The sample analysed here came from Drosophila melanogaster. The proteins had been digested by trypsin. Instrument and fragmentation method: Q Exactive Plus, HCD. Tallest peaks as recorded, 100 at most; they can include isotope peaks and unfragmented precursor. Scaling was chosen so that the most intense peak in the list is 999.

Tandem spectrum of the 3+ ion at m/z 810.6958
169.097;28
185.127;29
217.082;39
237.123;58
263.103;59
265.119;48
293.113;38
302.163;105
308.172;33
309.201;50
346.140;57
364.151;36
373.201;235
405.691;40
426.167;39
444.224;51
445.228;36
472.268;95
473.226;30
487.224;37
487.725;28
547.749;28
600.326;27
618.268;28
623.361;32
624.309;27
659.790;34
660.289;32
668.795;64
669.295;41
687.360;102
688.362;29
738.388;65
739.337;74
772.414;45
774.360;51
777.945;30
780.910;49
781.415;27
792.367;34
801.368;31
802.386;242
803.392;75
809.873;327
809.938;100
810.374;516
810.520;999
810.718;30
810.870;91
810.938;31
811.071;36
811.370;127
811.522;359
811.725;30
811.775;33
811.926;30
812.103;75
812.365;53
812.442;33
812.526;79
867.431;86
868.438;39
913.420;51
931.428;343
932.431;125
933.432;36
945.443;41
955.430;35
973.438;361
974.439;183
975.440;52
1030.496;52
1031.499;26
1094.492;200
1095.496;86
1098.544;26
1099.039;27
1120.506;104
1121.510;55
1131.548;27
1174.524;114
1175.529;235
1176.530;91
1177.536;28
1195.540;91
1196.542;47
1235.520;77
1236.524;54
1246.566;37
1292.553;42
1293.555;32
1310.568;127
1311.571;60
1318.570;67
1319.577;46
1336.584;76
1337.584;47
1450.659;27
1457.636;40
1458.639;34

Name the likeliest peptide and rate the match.
1) GLHSGTADAYFDTYEDSQVAM[Oxidation]K[Label:13C(6)15N(2)] [very strong]

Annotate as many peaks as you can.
[(217.082, "DT internal"), (237.123, "TY-28 internal"), (263.103, "FD internal"), (265.119, "TY internal"), (293.113, "YE internal"), (302.163, "y2"), (308.172, "b3"), (309.201, "y3-64"), (346.140, "FDT-18 internal"), (364.151, "FDT internal"), (373.201, "y3"), (405.691, "b9(2+)"), (426.167, "YFD internal"), (472.268, "y4"), (487.224, "b10(2+)"), (487.725, "b10(2+) M+1"), (547.749, "y9(2+)"), (600.326, "y5"), (618.268, "b12(2+)"), (623.361, "y6-64"), (624.309, "b7"), (659.790, "b13-18(2+)"), (660.289, "b13-18(2+) M+1"), (668.795, "b13(2+)"), (669.295, "b13(2+) M+1"), (687.360, "y6"), (688.362, "y6 M+1"), (738.388, "y7-64"), (739.337, "b8"), (792.367, "b9-18"), (802.386, "y7"), (803.392, "y7 M+1"), (867.431, "y8-64"), (868.438, "y8-64 M+1"), (913.420, "y8-18"), (931.428, "y8"), (932.431, "y8 M+1"), (933.432, "y8 M+2"), (945.443, "a10"), (955.430, "b10-18"), (973.438, "b10"), (974.439, "b10 M+1"), (975.440, "b10 M+2"), (1030.496, "y9-64"), (1031.499, "y9-64 M+1"), (1094.492, "y9"), (1095.496, "y9 M+1"), (1120.506, "b11"), (1121.510, "b11 M+1"), (1131.548, "y10-64"), (1195.540, "y10"), (1196.542, "y10 M+1"), (1246.566, "y11-64"), (1292.553, "y11-18"), (1293.555, "y11-18 M+1"), (1310.568, "y11"), (1311.571, "y11 M+1"), (1318.570, "b13-18"), (1319.577, "b13-18 M+1"), (1336.584, "b13"), (1337.584, "b13 M+1"), (1457.636, "y12"), (1458.639, "y12 M+1")]